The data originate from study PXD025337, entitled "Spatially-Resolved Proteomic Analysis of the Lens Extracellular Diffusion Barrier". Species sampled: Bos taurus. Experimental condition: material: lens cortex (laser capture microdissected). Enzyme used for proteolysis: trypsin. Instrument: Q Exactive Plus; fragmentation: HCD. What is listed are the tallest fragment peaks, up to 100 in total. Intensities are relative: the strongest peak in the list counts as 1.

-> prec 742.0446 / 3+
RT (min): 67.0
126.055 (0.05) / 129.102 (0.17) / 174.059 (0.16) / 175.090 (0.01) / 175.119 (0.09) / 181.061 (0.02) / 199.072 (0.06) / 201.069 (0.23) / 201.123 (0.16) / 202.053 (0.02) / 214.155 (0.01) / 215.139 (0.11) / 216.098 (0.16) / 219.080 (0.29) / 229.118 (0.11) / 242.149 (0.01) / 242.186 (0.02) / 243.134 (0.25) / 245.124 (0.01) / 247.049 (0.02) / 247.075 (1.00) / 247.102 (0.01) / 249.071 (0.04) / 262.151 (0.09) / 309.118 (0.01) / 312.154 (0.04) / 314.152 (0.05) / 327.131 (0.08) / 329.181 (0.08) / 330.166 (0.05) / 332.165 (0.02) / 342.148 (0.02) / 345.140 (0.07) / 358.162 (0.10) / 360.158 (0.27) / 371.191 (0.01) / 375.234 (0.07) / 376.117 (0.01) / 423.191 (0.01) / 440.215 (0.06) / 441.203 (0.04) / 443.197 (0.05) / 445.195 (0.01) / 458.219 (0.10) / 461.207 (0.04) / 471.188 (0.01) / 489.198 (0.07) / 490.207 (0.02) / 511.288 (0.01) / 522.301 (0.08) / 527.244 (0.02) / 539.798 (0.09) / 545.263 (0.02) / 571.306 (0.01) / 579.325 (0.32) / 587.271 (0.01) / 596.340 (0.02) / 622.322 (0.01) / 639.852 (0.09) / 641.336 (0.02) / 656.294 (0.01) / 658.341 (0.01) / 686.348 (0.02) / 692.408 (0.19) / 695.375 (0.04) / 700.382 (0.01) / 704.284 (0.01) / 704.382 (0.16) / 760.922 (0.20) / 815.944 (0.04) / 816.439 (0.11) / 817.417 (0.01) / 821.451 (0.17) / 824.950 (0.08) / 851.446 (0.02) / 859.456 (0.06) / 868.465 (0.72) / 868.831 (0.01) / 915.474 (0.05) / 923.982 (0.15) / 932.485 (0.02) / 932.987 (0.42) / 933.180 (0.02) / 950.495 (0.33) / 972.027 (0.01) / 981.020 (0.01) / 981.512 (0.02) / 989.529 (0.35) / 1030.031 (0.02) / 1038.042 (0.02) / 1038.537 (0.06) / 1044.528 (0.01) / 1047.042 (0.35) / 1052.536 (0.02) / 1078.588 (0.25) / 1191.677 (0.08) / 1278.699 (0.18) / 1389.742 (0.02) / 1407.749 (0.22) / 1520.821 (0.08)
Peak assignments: 175.119 -> y1 +R | 262.151 -> y2 +S | 375.234 -> y3 +L | 522.301 -> y4 +F | 579.325 -> y5 +G | 692.408 -> y6 +L | 821.451 -> y7 +E | 950.495 -> y8 +E | 1078.588 -> y9 +K | 539.798 -> y9^2 | 1191.677 -> y10 +L | 596.340 -> y10^2 | 1278.699 -> y11 +S | 639.852 -> y11^2 | 1407.749 -> y12 +E | 704.382 -> y12^2 | 1520.821 -> y13 +I | 760.922 -> y13^2 | 824.950 -> y14^2 +Q | 868.465 -> y15^2 +S | 932.987 -> y16^2 +E | 622.322 -> y16^3 | 989.529 -> y17^2 +L | 1047.042 -> y18^2 +D | 247.075 -> b2 +MD | 360.158 -> b3 +L | 489.198 -> b4 +E | 245.124 -> y2-NH3 | 932.485 -> y8-H2O | 1389.742 -> y12-H2O | 695.375 -> y12-H2O^2 | 815.944 -> y14-H2O^2 | 816.439 -> y14-NH3^2 | 859.456 -> y15-H2O^2 | 923.982 -> y16-H2O^2 | 981.020 -> y17-NH3^2 | 1038.042 -> y18-H2O^2 | 1038.537 -> y18-NH3^2 | 342.148 -> b3-H2O | 471.188 -> b4-H2O | 219.080 -> a2 | 332.165 -> a3 | 461.207 -> a4 | 201.123 -> int. SL | 214.155 -> int. QI-CO | 215.139 -> int. LE-CO | 216.098 -> int. SQ | 229.118 -> int. DL | 242.149 -> int. QI | 242.186 -> int. LK | 243.134 -> int. LE | 312.154 -> int. LES-H2O | 327.131 -> int. ESQ-H2O | 329.181 -> int. SQI | 330.166 -> int. LES | 345.140 -> int. ESQ | 358.162 -> int. DLE | 371.191 -> int. QIE | 445.195 -> int. DLES
What it could be:
#1 MDLESQIESLKEELGFLSR (0.99)
Mods: none
Theoretical neutral mass: 2223.1093 Da
Precursor mass error: +1.2 ppm
Intensity explained: 85%
Bond coverage: 18 of 18
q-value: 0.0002
Protein match: Phakinin (BFSP2, Q28177)
Position in protein: 221-239
Species: Bos taurus
Order not fixed by the main ion series: none